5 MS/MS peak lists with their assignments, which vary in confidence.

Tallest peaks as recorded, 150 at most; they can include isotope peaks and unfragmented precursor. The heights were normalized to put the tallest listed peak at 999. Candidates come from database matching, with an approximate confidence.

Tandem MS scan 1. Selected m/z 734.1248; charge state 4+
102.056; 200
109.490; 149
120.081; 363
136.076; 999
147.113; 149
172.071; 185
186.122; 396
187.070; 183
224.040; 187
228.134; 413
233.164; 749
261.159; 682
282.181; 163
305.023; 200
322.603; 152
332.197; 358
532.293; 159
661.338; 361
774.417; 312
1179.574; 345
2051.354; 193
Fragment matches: 136.076 is Y immonium, 233.164 is a2, 261.159 is b2, 228.134 is internal QV, 120.081 is F immonium, 661.338 is y5, 332.197 is b3, 1179.574 is y10, 774.417 is y6, 102.056 is E immonium, 172.071 is internal GN, 187.070 is internal EG, 532.293 is y4, 147.113 is y1
Leading candidate: IFAPTDQEGEQVINVIGNAYIEE[Methyl]EIK
Confidence in the match: 20%
Could also be: IFAPTDQEGEQVINVIGNAYIEEE[Methyl]IK 20%; something else 60%
These differ only in where the modification sits.
Neutral mass: 2932.470 Da

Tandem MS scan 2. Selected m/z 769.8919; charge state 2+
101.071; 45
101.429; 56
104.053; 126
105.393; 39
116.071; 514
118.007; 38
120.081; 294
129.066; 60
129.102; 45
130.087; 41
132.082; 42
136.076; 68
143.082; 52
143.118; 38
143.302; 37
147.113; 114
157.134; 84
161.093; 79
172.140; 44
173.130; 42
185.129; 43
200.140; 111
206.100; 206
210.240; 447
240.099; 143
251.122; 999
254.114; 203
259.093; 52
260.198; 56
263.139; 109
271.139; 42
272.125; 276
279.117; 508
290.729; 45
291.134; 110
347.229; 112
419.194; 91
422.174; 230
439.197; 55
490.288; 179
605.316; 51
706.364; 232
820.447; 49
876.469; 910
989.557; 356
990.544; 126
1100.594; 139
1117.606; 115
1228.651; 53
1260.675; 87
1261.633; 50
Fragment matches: 251.122 is a2, 876.469 is y8, 279.117 is b2, 989.557 is y9, 120.081 is F immonium, 272.125 is internal E[Methyl]Q, 706.364 is y6, 422.174 is b3, 254.114 is internal E[Methyl]Q-H2O, 490.288 is y4, 1100.594 is y10-NH3, 104.053 is M immonium, 1117.606 is y10, 147.113 is y1, 347.229 is y3, 291.134 is internal FE[Methyl], 263.139 is internal FE[Methyl]-CO, 419.194 is internal FE[Methyl]Q, 1260.675 is y11, 260.198 is y2, 259.093 is internal DE[Methyl], 605.316 is y5, 129.102 is y1-H2O, 101.071 is Q immonium, 130.087 is y1-NH3
Leading candidate: MFE[Methyl]QLGITDE[Methyl]SLK
Confidence in the match: 90%
Modifications: methylation on E3 and methylation on E10
Source protein: Methionine--tRNA ligase (metG, P37465)
Neutral mass: 1537.769 Da

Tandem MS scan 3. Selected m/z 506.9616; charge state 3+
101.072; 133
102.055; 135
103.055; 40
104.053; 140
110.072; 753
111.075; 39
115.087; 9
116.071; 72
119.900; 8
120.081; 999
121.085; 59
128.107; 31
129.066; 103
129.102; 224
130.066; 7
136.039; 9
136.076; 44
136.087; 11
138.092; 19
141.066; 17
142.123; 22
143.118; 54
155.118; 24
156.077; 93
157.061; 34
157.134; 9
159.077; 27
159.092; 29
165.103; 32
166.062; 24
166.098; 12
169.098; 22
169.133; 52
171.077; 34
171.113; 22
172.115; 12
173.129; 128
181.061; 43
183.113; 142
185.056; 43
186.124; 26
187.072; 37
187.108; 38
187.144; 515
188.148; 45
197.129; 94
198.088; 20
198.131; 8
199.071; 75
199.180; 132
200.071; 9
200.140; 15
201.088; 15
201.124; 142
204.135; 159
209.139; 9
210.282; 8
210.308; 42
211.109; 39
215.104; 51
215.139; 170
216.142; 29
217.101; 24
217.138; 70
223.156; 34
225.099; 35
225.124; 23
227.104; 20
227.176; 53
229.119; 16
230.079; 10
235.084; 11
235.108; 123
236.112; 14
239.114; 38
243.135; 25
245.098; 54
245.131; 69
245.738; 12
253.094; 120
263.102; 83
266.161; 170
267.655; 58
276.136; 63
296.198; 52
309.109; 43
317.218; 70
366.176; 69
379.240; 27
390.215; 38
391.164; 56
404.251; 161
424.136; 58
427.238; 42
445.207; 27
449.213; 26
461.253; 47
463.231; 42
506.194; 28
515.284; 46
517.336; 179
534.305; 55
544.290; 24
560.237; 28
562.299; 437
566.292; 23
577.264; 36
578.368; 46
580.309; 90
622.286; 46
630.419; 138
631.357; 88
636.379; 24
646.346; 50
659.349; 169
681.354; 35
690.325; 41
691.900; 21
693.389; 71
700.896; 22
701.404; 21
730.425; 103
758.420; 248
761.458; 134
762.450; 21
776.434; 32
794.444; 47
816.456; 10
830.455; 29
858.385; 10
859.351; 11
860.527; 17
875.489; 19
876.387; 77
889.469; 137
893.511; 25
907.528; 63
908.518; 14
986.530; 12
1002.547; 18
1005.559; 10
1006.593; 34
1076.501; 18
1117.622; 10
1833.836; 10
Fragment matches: 562.299 is b4, 758.420 is b6, 129.102 is y1-H2O, 517.336 is y5, 659.349 is b5, 404.251 is y4, 204.135 is y2, 104.053 is M immonium, 630.419 is y6, 889.469 is b7, 761.458 is y7, 730.425 is a6, 631.357 is a5, 116.071 is a1, 317.218 is y3, 534.305 is a4, 296.198 is internal VPV, 136.076 is Y immonium, 463.231 is b3, 427.238 is internal VPVM, 187.108 is y2-NH3, 186.124 is y2-H2O, 544.290 is b4-H2O, 1002.547 is b8, 860.527 is y8
Leading candidate: E[Methyl]RYVPVMLISIGK
Confidence in the match: 50%
Could also be: E[Methyl]RYVPVMLLSIGK 20%; ER[Methyl]YVPVMLLSIGK 15%
Neutral mass: 1517.863 Da

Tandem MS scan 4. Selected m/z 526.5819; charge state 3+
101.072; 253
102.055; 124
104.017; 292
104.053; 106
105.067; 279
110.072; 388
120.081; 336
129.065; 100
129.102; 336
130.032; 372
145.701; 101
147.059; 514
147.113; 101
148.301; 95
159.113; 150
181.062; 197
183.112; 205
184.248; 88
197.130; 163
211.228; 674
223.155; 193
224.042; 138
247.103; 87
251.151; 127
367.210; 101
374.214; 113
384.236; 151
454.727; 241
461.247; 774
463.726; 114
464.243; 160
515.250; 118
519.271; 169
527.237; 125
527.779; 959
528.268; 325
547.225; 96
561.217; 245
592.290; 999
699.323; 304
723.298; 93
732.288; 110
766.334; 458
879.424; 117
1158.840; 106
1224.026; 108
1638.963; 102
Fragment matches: 592.290 is y5, 461.247 is y4, 766.334 is y6, 110.072 is H immonium, 120.081 is F immonium, 699.323 is b6, 101.072 is Q immonium, 879.424 is y7, 374.214 is y3, 104.053 is M immonium
Leading candidate: FTHQGQIC[+71.0371]MSANR[+14.0157]
Confidence in the match: 40%
Could also be: something else 60%
Neutral mass: 1576.724 Da

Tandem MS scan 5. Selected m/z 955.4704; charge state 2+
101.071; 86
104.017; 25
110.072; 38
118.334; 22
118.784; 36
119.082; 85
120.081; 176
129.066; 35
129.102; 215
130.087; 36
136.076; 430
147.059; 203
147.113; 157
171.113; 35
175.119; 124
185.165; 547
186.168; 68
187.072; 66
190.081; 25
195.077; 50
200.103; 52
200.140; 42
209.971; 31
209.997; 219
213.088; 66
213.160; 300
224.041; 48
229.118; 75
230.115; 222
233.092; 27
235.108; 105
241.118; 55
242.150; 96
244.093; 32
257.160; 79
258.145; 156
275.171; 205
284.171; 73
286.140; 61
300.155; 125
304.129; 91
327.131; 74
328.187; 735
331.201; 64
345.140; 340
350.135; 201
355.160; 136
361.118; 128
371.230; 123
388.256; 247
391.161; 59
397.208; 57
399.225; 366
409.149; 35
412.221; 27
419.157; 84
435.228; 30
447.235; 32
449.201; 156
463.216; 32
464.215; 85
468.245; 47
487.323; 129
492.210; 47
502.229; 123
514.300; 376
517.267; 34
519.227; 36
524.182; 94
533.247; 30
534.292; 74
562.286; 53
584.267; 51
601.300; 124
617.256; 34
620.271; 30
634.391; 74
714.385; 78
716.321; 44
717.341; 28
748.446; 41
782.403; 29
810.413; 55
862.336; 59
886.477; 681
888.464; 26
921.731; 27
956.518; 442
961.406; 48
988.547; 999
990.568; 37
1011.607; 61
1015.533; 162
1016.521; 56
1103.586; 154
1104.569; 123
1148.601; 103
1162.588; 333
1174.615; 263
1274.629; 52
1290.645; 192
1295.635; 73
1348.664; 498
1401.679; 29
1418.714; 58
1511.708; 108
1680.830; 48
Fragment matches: 988.547 is y8, 328.187 is b3, 185.165 is a2, 1348.664 is y11, 136.076 is Y immonium, 399.225 is b4, 213.160 is b2, 1174.615 is y10, 388.256 is y3, 129.102 is y1-H2O, 275.171 is y2, 350.135 is internal DAY, 120.081 is F immonium, 147.113 is y1, 258.145 is y2-NH3, 1103.586 is y9, 355.160 is internal PE[+14.0157]N, 487.323 is y4, 361.118 is internal C[+71.0371]AD, 300.155 is internal IDA, 601.300 is internal PE[+14.0157]NFV, 502.229 is internal PE[+14.0157]NF, 371.230 is y3-NH3, 1511.708 is y12, 235.108 is internal AY, 242.150 is internal IQ, 524.182 is internal DAYC[+71.0371], 101.071 is Q immonium, 257.160 is y2-H2O, 714.385 is internal PE[+14.0157]NFVI, 229.118 is internal ID, 534.292 is a5, 634.391 is y5, 186.168 is a2+i, 187.072 is internal DA, 213.088 is internal DP, 241.118 is internal PE[+14.0157], 562.286 is b5, 748.446 is y6, 130.087 is y1-NH3, 463.216 is internal IDAY
Leading candidate: VIDAYC[+71.0371]ADPE[+14.0157]NFVIQK
Confidence in the match: 40%
Could also be: something else 60%
Neutral mass: 1908.926 Da

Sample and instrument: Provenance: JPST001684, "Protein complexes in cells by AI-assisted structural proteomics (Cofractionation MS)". Origin (species): Bacillus subtilis subsp. subtilis str. 168. Proteins were subjected to digestion with trypsin. Measurements were performed with Q Exactive as the instrument.